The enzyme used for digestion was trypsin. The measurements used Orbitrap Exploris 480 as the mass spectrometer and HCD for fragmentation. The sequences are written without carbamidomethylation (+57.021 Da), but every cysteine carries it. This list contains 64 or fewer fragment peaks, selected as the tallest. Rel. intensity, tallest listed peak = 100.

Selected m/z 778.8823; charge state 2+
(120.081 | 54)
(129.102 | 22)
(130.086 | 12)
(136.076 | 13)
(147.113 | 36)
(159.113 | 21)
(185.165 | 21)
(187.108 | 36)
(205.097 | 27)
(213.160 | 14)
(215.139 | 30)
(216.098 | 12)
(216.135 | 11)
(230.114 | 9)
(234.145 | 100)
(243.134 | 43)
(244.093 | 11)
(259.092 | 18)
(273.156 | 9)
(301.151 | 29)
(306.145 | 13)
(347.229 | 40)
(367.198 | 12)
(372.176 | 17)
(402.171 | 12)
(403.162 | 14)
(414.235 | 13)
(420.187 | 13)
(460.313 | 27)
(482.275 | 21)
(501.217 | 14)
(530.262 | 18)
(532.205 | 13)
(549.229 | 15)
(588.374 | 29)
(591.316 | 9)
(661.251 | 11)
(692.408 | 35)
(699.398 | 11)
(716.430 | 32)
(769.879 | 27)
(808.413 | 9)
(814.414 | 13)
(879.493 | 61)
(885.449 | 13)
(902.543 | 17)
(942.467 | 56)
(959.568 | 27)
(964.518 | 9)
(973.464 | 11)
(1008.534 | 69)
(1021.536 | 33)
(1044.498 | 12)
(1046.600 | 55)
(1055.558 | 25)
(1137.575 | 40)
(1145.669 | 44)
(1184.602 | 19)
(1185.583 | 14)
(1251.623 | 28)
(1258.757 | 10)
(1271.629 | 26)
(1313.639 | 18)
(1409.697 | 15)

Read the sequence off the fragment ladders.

The precursor is at m/z 778.8823, its charge is 2+, and its neutral mass is 1555.750 Da.

y series read C-terminus first; origin at water plus a proton (19.018):
y1 147.113: +128.095 = K
y2 234.145: +87.032 = S
y3 347.229: +113.084 = L/I
y4 460.313: +113.084 = L/I
y5 588.374: +128.061 = Q
y6 716.430: +128.056 = Q
y7 879.493: +163.063 = Y
y8 1008.534: +129.041 = E
y9 1137.575: +129.041 = E
y10 1251.623: +114.048 = N
y12 1409.697: +158.074 = a gap that could be A + S, or G + T
From the last y ion up to MH+: 147.06 = F

With a proton (1.007) as the starting point, the b ladder from the N-terminus reads:
b2 205.097: +204.090 = a gap that could be F + G
b3 306.145: +101.048 = T
b4 420.187: +114.042 = N
b5 549.229: +129.042 = E

b 205.097 plus y 1409.697 differs from the neutral mass plus two protons by 57.03 = G

The match is the peptide FGTNEEYQQLISK. Its calculated mass is 1555.752 Da. Caveat: nothing in these steps tells L from I.

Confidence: 99%
Interpreted peaks: 120.081: imm F; 129.102: y1-H2O; 130.086: y1-NH3; 136.076: imm Y; 147.113: y1; 205.097: b2; 216.098: TN internal; 216.135: y2-H2O; 234.145: y2; 244.093: NE internal; 259.092: EE internal; 306.145: b3; 347.229: y3; 403.162: b4-NH3; 420.187: b4; 460.313: y4; 532.205: b5-NH3; 549.229: b5; 588.374: y5; 661.251: b6-NH3; 699.398: y6-NH3; 716.430: y6; 769.879: prec-H2O^2; 879.493: y7; 1008.534: y8; 1137.575: y9; 1251.623: y10; 1409.697: y12
Probable co-eluting peptide: IEEELGANAVYGYK, 2+, precursor 778.39. Ions: 243.134: b2; 367.198: y3; 372.176: b3; 501.217: b4; 530.262: y4; 814.414: y7; 885.449: y8; 942.467: y9; 1055.558: y10; 1184.602: y11; 1313.639: y12